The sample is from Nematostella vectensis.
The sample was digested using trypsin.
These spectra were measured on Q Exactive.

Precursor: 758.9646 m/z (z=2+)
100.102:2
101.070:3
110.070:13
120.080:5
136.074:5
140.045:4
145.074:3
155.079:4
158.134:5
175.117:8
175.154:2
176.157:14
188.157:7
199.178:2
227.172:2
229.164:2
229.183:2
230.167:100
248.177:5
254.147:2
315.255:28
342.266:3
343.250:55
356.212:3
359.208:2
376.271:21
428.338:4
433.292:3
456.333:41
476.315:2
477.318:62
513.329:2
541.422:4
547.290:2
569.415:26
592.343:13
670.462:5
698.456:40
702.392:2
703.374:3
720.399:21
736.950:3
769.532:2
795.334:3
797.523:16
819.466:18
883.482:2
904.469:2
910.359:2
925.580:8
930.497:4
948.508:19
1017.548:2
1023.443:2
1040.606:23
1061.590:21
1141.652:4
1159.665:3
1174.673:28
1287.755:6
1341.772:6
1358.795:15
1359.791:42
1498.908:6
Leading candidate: (tmt)-ILLEVQDTK(tmt)
Confidence in the match: 99%
Other possibilities: none
Chemical formula: C63[13C]8H123N13[15N]2O20 | Calculated mass: 1515.9278 Da | Share of listed intensity explained: 75% | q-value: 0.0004 | Protein match: NADH dehydrogenase [ubiquinone] 1 alpha subcomplex assembly factor 3 (NEMVEDRAFT_v1g212760, A7SIF4) | Location: 132-140 | Observed mass: 1515.915 Da
Peak annotations: 376.27 = y1+, 477.32 = y2+, 592.34 = y3+, 720.40 = y4+, 819.47 = y5+, 948.51 = y6+, 1061.59 = y7+, 1174.67 = y8+, 343.25 = b1+, 456.33 = b2+, 569.42 = b3+, 698.46 = b4+, 797.52 = b5+, 925.58 = b6+, 1040.61 = b7+, 1141.65 = b8+, 702.39 = y4-H2O+, 703.37 = y4-NH3+, 930.50 = y6-H2O+, 315.26 = a1+, 428.34 = a2+, 541.42 = a3+, 670.46 = a4+, 769.53 = a5+, 199.18 = internal LL-CO, 227.17 = internal LL, 356.21 = internal LLE, 101.07 = Imm-Q, 230.17 = tag ion